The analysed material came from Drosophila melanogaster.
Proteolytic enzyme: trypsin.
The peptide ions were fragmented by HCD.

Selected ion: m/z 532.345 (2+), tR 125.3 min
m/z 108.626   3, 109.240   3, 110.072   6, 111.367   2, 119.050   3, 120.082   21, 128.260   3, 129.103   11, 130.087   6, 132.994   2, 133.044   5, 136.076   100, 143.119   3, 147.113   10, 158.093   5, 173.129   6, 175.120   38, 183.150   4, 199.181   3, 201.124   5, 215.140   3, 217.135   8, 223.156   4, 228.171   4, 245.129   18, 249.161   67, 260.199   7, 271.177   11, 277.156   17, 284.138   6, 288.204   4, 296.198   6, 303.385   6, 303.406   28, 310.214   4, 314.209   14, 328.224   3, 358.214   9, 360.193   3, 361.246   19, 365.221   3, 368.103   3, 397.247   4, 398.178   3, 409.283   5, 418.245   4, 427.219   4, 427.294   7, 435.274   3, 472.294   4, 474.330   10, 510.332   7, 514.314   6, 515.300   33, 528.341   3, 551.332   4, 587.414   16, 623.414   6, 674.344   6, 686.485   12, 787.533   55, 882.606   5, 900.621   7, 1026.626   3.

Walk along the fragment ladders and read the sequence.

The precursor sits at m/z 532.345 with charge 2+, so the neutral mass is 1062.675 Da.

y-ion ladder, read starting at the C-terminus, from H2O plus a proton (19.018):
y1 147.113: +128.095 = K
y2 260.199: +113.086 = L/I
y3 361.246: +101.047 = T
y4 474.330: +113.084 = L/I
y5 587.414: +113.084 = L/I
y6 686.485: +99.071 = V
y7 787.533: +101.048 = T
y8 900.621: +113.088 = L/I
Step from the last y ion to MH+: 163.06 = Y

YLTVLITLK matches; calculated mass 1062.669 Da. The steps do not tell L from I, so the letters chosen there are not shown by the ladders.

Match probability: 0.99
Explained peaks: 129.103 -> y1-H2O, 130.087 -> y1-NH3, 136.076 -> imm Y, 147.113 -> y1, 173.129 -> internal-TV-CO, 201.124 -> internal-TV, 215.140 -> internal-LT, 249.161 -> a2, 260.199 -> y2, 277.156 -> b2, 296.198 -> internal-LTV-H2O, 310.214 -> internal-LIT-H2O, 314.209 -> internal-LTV, 328.224 -> internal-LIT, 360.193 -> b3-H2O, 361.246 -> y3, 427.294 -> internal-LTVL, 474.330 -> y4, 587.414 -> y5, 686.485 -> y6, 787.533 -> y7, 882.606 -> y8-H2O, 900.621 -> y8